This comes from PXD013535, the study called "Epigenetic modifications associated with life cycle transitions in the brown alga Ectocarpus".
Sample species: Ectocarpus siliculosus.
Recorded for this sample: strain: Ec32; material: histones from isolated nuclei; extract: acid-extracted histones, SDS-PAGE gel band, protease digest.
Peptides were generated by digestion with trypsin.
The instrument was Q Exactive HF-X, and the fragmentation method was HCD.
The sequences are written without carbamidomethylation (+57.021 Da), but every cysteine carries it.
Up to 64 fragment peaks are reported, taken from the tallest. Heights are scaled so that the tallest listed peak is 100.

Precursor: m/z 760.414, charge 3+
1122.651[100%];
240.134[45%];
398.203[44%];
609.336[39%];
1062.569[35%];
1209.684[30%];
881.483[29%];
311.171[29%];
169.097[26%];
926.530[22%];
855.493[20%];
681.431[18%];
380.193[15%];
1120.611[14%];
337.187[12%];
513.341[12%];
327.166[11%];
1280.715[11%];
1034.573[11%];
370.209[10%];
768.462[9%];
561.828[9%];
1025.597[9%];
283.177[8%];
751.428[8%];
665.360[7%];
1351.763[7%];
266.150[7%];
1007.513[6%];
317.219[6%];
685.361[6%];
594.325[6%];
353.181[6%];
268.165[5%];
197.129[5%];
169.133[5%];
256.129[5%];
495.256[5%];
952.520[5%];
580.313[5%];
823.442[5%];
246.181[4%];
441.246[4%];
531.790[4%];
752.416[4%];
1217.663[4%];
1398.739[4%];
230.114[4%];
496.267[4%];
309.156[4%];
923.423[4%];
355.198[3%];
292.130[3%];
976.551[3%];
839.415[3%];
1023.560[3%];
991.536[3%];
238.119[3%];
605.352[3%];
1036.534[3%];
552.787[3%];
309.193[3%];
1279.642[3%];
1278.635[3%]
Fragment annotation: int(APA) at 240.134, y13++ at 609.336, b12 at 1062.569, y9 at 881.483, int(APAA) at 311.171, b2 at 169.097, y12 at 1120.611, b4-H2O at 337.187, int(SAPA) at 327.166, a12 at 1034.573, int(APP) at 266.150, y7 at 685.361, int(PSAP) at 353.181, int(APV) at 268.165, b3 at 256.129, int(PSAPAA) at 495.256, y10 at 952.520, b13++ at 580.313, b9 at 823.442, y9++ at 441.246, b12++ at 531.790, y13 at 1217.663, b16 at 1398.739, b11++ at 496.267, b4 at 355.198, y11 at 1023.560, b11 at 991.536, b3-H2O at 238.119
Putative IDs:
* PASVGRPSAPAAPPAAPVSSPAAPR (high, 99%)
Theoretical neutral mass: 2278.2182 Da
Matched intensity: 45%
Bond coverage: 11 of 24
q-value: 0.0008
Source protein: Uncharacterized protein (Esi_0048_0111, D7G2R0)
Location: 186-210
Species: Ectocarpus siliculosus
Observed mass: 2278.220 Da
Stretches of unproven order: P1-A2, G5-A9, P10-A11, P17-V18, S19-R25